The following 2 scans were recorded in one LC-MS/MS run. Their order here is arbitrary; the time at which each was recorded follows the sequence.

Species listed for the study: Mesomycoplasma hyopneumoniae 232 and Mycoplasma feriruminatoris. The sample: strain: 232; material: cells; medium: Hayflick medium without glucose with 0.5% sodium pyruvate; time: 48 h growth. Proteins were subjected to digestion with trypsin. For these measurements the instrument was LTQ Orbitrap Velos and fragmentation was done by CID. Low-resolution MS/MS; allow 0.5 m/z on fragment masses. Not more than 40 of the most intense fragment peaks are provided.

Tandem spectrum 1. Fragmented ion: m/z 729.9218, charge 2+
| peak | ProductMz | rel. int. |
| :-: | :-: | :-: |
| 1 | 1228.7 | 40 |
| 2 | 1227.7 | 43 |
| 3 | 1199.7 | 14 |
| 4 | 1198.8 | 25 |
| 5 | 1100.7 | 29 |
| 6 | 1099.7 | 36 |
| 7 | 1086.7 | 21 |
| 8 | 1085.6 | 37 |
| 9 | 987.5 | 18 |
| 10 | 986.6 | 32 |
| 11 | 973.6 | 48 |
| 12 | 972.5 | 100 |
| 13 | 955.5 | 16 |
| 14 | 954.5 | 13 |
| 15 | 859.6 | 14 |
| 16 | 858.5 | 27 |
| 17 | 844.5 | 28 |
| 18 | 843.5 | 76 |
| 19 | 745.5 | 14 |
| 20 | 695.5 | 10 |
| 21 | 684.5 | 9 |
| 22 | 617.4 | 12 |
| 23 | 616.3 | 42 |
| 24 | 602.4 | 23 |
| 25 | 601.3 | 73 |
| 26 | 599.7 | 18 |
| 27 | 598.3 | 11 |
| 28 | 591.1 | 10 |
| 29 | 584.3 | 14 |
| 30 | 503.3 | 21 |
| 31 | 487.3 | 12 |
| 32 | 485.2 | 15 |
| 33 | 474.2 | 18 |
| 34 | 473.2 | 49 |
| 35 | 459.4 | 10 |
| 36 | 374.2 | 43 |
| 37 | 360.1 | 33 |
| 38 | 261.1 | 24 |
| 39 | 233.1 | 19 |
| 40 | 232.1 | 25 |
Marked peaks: 972.5 (y8), 843.5 (y7), 601.3 (y5), 473.2 (y4), 973.6 (y8 M+1), 374.2 (b3), 1227.7 (b10), 616.3 (b5), 1228.7 (b10 M+1), 1085.6 (y9), 1099.7 (b9), 360.1 (y3), 986.6 (b8), 1100.7 (b9 M+1), 844.5 (y7 M+1), 858.5 (b7), 1198.8 (y10), 232.1 (y2), 261.1 (b2), 602.4 (y5 M+1), 1086.7 (y9 M+1), 987.5 (b8 M+1), 474.2 (y4 M+1), 955.5 (y8-NH3), 859.6 (b7 M+1), 584.3 (y5-NH3), 1199.7 (y10 M+1), 954.5 (y8-H2O), 487.3 (b4), 617.4 (b5 M+1), 598.3 (b5-H2O), 459.4 (a4)
Putative peptide: IFLIELEQLQGR 99%
Recorded at 96.5 min

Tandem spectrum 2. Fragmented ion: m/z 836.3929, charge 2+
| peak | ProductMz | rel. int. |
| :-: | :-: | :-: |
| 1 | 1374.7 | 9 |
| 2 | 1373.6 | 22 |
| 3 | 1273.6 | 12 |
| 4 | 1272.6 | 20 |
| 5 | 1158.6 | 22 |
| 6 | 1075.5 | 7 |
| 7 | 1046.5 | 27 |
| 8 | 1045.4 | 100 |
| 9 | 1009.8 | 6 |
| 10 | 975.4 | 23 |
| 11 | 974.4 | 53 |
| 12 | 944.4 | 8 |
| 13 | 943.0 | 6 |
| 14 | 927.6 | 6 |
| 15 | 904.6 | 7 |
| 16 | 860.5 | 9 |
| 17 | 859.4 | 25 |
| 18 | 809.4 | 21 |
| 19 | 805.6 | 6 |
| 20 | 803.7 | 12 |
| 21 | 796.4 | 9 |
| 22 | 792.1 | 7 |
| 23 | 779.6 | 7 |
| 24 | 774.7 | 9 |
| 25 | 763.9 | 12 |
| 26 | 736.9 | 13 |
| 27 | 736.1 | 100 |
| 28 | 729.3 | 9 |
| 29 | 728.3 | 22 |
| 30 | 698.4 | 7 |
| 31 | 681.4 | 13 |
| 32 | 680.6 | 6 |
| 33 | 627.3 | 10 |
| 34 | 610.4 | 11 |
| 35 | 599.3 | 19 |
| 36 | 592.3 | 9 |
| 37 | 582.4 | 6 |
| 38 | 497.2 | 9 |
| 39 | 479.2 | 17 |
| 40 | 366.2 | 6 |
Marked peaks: 1045.4 (y8), 974.4 (y7), 1046.5 (y8 M+1), 859.4 (y6), 975.4 (y7 M+1), 728.3 (y5), 1373.6 (y11), 1158.6 (y9), 1272.6 (y10), 599.3 (y4), 681.4 (b8-NH3), 1273.6 (y10 M+1), 610.4 (b7-NH3), 627.3 (b7), 1374.7 (y11 M+1), 729.3 (y5 M+1), 497.2 (b6-NH3), 796.4 (b9-NH3), 860.5 (y6 M+1), 944.4 (b10), 698.4 (b8), 582.4 (y4-NH3), 927.6 (b10-NH3)
Putative peptide: AGGITNLADMENFYR 99%
Recorded at 87.2 min